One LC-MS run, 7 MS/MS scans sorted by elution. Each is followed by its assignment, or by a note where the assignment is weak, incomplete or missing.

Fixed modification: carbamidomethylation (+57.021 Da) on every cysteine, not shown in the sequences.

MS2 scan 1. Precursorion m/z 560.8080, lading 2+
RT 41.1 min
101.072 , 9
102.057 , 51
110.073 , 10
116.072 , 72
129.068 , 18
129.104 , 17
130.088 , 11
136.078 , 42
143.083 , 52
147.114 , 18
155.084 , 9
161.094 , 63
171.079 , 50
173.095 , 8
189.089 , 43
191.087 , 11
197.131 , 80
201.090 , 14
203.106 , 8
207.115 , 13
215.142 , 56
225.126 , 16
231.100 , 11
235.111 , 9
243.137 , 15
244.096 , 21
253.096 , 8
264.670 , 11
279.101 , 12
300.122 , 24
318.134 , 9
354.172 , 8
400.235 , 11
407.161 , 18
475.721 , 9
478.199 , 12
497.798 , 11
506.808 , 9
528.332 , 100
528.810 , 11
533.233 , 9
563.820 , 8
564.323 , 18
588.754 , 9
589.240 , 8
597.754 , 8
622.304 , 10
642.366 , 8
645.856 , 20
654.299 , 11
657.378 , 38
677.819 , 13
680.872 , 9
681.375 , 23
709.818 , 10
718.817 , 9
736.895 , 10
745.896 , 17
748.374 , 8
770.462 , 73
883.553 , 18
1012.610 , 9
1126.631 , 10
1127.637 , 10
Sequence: M[+15.9949]AETALVLEK
Probability correct: 60%
Lower-ranked matches: something unlisted [40%]
Ion assignments: y1-NH3 130.09, y1 147.11, a2 191.09

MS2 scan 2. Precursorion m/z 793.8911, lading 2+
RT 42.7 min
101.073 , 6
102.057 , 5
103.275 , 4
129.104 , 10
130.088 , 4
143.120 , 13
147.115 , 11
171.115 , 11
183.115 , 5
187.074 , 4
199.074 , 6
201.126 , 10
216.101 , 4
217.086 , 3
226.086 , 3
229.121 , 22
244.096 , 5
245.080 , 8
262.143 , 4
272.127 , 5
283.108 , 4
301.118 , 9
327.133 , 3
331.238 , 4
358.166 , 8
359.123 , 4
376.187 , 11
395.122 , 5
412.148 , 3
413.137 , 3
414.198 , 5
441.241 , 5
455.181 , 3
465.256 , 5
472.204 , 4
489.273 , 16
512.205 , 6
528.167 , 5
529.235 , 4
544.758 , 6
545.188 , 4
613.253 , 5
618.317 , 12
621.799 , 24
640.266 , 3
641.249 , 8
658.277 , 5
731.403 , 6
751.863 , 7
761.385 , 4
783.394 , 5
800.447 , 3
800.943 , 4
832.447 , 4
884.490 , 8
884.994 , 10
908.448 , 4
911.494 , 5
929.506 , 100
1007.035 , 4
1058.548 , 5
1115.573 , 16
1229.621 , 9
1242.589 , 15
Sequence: LDENGEPTLELNDK
Probability correct: 99%
Lower-ranked matches: none
Modifications: none
Organism: Carnobacterium maltaromaticum
Order not shown by the fragments: L1-D2
Ion assignments: imm(E) 102.06, y1-H2O 129.10, y1-NH3 130.09, y1 147.12, GE internal 187.07, a2 201.13, EN-CO internal 216.10, DE-CO internal 217.09, EN-H2O internal 226.09, b2 229.12, EN internal 244.10, DE internal 245.08, y2 262.14, ENG-H2O internal 283.11, ENG internal 301.12, b3 358.17, DEN internal 359.12, y3 376.19, EPTL internal 441.24, b4-NH3 455.18, y8^2+ 465.26, b4 472.20, y4 489.27, b5-NH3 512.21, b5 529.24, y5 618.32, b6-H2O 640.27, b6-NH3 641.25, b6 658.28, y6 731.40, y7 832.45, y8-H2O 911.49, y8 929.51, y9 1058.55, y10 1115.57, y11 1229.62

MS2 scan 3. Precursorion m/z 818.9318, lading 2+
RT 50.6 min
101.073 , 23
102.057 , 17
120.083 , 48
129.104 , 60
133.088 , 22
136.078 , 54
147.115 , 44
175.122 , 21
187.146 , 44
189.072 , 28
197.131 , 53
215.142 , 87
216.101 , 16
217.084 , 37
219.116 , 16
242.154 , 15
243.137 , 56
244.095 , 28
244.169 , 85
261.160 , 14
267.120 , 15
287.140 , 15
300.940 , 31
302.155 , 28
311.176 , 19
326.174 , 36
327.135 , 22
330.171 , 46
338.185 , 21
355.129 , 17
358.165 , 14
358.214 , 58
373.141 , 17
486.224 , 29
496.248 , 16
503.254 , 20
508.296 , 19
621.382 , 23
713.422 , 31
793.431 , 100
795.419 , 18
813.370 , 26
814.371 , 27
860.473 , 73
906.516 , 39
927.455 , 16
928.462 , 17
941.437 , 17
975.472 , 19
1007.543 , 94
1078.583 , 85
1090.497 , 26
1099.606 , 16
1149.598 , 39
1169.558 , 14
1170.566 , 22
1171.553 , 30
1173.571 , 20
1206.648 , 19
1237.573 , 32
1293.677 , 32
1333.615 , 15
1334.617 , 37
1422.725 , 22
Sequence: ITESQAFFNQINPK
Probability correct: 99%
Lower-ranked matches: none
Modifications: none
Organism: Carnobacterium maltaromaticum
Order not shown by the fragments: I1-T2, F8-I11
Ion assignments: imm(Q) 101.07, imm(E) 102.06, imm(F) 120.08, y1-H2O 129.10, y1 147.12, a2 187.15, b2-H2O 197.13, b2 215.14, y2 244.17, SQA internal 287.14, b3-H2O 326.17, y3 358.21, y7 860.47, y8 1007.54, y9 1078.58, y10 1206.65, y11 1293.68, y12 1422.73

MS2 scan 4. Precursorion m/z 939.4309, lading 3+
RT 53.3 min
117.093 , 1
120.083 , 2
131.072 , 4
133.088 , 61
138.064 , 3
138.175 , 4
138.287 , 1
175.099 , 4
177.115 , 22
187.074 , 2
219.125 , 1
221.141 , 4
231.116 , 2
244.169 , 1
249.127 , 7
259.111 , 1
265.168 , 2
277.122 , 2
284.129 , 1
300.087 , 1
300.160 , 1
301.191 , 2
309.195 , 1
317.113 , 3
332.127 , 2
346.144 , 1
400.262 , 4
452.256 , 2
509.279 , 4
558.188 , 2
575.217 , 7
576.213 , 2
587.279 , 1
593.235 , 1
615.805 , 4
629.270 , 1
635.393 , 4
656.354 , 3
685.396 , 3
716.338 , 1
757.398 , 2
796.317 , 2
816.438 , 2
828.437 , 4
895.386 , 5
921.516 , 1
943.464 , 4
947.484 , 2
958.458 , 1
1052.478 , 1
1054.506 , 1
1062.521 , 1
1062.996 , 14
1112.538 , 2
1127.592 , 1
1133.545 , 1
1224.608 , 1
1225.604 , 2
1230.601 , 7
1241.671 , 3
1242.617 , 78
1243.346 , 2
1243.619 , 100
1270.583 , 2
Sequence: EFSNDVPTETHDDVPADMMGLDVGPK
Probability correct: 90%
Lower-ranked matches: none
Modifications: none
Organism: Carnobacterium maltaromaticum
Order not shown by the fragments: E1-F2, S3-D5, P7-V14, A16-D17, G20-D22, P25-K26
Ion assignments: imm(F) 120.08, y2 244.17, a2 249.13, b2-H2O 259.11, b2 277.12, y3 301.19, b3-H2O 346.14, y4 400.26, b5-H2O 575.22, y12^2+ 615.81, y7 685.40, y8 816.44, y9 947.48, y20^2+ 1063.00, y21^2+ 1112.54, y11 1133.55, y12 1230.60, y24^2+ 1270.58

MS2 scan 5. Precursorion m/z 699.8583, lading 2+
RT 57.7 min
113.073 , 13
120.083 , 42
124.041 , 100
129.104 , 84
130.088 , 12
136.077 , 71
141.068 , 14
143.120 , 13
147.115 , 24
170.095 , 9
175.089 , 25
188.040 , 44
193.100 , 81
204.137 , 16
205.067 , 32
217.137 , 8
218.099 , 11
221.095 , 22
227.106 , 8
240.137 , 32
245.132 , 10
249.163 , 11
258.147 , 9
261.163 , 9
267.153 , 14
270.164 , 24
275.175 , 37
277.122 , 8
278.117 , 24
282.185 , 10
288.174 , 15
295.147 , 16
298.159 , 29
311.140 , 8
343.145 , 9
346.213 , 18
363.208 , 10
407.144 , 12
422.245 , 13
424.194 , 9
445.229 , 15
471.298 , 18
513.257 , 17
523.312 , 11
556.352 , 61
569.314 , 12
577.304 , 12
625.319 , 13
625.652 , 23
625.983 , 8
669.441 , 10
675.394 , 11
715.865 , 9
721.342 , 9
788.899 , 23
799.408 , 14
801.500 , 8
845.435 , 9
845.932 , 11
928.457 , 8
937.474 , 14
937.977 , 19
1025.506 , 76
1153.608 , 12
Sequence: NMFM[+15.9949]ALGFPVQK
Probability correct: 90%
Lower-ranked matches: none
Modifications: oxidation on M4
Organism: Carnobacterium maltaromaticum
Order not shown by the fragments: N1-M2, F3-L6, G7-F8, P9-V10
Ion assignments: imm(F) 120.08, y1-H2O 129.10, y1-NH3 130.09, y1 147.12, a2 218.10, y2-NH3 258.15, y2 275.18, y4 471.30, y10^2+ 577.30, y6 675.39, y10 1153.61
Apparently also in the isolation window: GM[+15.9949]WLFYEKPETEFFGAK, charge 3, m/z 699.34; its peaks: b2 205.07, y4 422.25, y5 569.31, y7 799.41, y8 928.46, y9 1025.51

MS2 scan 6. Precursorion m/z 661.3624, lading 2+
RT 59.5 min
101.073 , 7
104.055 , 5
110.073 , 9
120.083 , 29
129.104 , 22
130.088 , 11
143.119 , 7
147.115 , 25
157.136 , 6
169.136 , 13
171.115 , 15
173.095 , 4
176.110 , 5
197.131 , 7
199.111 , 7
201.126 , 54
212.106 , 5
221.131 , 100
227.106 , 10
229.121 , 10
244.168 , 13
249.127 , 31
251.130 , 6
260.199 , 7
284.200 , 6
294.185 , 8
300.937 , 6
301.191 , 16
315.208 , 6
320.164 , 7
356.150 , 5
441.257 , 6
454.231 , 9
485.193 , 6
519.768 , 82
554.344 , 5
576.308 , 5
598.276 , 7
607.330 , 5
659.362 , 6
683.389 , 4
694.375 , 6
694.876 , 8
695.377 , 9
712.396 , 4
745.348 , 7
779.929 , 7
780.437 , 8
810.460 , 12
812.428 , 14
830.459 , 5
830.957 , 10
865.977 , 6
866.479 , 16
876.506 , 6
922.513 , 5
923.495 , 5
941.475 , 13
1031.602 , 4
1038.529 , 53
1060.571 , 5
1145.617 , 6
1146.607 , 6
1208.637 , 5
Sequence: LGLPEEELFFK
Probability correct: 99%
Lower-ranked matches: none
Modifications: none
Organism: Carnobacterium maltaromaticum
Order not shown by the fragments: none
Ion assignments: imm(F) 120.08, y1-H2O 129.10, y1-NH3 130.09, a2 143.12, y1 147.12, b2 171.12, b3 284.20, y2 294.19, PEE internal 356.15, y3 441.26, PEEE internal 485.19, y8^2+ 519.77, y4 554.34, y9^2+ 576.31, PEEEL internal 598.28, y5 683.39, PEEELF internal 745.35, y6 812.43, y7 941.48, y8 1038.53, y10 1208.64

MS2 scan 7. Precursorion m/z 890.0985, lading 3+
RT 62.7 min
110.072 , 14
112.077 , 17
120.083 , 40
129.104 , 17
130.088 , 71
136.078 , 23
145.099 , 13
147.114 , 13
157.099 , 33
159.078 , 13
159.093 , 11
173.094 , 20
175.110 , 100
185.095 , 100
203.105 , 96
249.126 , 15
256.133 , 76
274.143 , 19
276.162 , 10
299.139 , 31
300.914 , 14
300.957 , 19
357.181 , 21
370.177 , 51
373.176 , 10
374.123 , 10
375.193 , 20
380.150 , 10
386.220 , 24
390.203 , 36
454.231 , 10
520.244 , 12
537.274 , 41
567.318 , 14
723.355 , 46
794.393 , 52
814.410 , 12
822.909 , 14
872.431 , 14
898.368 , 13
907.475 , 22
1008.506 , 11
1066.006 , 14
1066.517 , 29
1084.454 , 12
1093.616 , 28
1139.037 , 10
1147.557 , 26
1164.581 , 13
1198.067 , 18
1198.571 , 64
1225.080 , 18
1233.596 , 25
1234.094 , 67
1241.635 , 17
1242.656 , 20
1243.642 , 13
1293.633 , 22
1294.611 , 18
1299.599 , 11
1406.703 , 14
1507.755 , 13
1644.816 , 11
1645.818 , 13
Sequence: TTATYDEEIHTIEEQLAWFNEK
Probability correct: 99%
Lower-ranked matches: none
Modifications: none
Organism: Carnobacterium maltaromaticum
Order not shown by the fragments: E7-I9, E14-Q15
Ion assignments: imm(H) 110.07, imm(F) 120.08, y1-H2O 129.10, y1-NH3 130.09, imm(Y) 136.08, TA-CO internal 145.10, y1 147.11, imm(W) 159.09, TA internal 173.09, a2 175.11, b2-H2O 185.10, b2 203.11, b3-H2O 256.13, b3 274.14, y2 276.16, b4-H2O 357.18, y3-NH3 373.18, DEE internal 374.12, b4 375.19, TYD internal 380.15, y3 390.20, y7^2+ 454.23, b5-H2O 520.24, y4 537.27, y5 723.36, y6 794.39, y13-NH3^2+ 814.41, y13^2+ 822.91, y7 907.48, y16^2+ 1008.51, y17^2+ 1066.01, b18^2+ 1066.52, y18-NH3^2+ 1139.04, y18^2+ 1147.56, y9 1164.58, y19^2+ 1198.07, y20-NH3^2+ 1225.08, y20^2+ 1233.60, y20^2+ M+1 1234.09, y10 1293.63, y11 1406.70, y12 1507.76, y13 1644.82, y13 M+1 1645.82

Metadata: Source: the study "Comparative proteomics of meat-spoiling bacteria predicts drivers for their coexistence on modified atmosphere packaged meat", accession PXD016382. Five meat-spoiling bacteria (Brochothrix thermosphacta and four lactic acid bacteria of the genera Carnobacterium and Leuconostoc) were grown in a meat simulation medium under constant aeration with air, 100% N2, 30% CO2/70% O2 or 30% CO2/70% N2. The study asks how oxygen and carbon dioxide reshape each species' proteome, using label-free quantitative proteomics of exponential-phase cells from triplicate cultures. Conditions of this sample: material: bacterial cells; medium: meat simulation medium; time: exponential growth phase. Proteolytic enzyme: trypsin. Instrument: Q Exactive HF-X (fragmentation by HCD).